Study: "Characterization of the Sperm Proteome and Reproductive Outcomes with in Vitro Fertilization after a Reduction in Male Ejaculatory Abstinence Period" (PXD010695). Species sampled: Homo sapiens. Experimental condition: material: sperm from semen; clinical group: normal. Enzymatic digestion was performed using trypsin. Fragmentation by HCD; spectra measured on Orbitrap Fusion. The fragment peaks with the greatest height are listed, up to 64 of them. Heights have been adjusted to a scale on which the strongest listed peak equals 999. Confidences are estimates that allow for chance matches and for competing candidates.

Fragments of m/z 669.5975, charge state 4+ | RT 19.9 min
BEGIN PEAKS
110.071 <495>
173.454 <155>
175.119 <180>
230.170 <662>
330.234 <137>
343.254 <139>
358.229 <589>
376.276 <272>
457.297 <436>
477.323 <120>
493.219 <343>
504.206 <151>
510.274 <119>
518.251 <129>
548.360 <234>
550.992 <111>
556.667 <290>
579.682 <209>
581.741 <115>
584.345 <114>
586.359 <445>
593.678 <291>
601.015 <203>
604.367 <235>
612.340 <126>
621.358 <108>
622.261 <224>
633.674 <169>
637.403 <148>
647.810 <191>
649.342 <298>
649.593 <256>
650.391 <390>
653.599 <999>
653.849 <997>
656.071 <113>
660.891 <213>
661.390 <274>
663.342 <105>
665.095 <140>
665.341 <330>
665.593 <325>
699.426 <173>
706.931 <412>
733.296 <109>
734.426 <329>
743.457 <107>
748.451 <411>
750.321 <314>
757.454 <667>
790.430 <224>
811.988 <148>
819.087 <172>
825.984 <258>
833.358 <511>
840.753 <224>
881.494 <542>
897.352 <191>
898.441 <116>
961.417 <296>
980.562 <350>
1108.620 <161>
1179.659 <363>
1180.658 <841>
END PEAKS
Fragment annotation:
| m/z | ion |
|---|---|
| 175.119 | y1 |
| 493.219 | y4 |
| 622.261 | y5 |
| 750.321 | y6 |
| 897.352 | y7 |
| 581.741 | y9^2 |
| 343.254 | b1 |
| 699.426 | b4 |
| 586.359 | b6^2 |
| 650.391 | b7^2 |
| 706.931 | b8^2 |
| 757.454 | b9^2 |
| 825.984 | b10^2 |
| 550.992 | b10^3 |
| 593.678 | b11^3 |
| 733.296 | y6-17 |
| 833.358 | y7-64 |
| 961.417 | y8-64 |
| 504.206 | y8-18^2 |
| 748.451 | b9-18^2 |
| 881.494 | b11-17^2 |
| 653.599 | prec-64^4 |
| 665.095 | prec-18^4 |
| 665.341 | prec-17^4 |
| 110.071 | imm H |
| 230.170 | tag ion |
| 653.849 | prec-64^4 M+1 |
| 665.593 | prec-17^4 M+1 |
Best hit: (tmt)-LLQDK(tmt)DQLTHQM(ox)QEGTC(cam)R
Estimated probability: 0.99
Alternatives: nothing close
Formula: C105[13C]8H189N31[15N]2O37S2; Mass error: +1.4 ppm; Intensity explained: 55%; Bond coverage: 12 of 17; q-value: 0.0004; Protein match: Tektin-5 (TEKT5, Q96M29); Measured neutral mass: 2674.361 Da; Order taken from the database: L2-D4, K5-D6, G15-C17
Likely interfering peptide: (tmt)-QVFGEATK(tmt) [z=2] - y1 376.276, b2 457.297, y2 477.323, y3 548.360, b3 604.367, b4 661.390, y5 734.426, b5 790.430, y7 980.562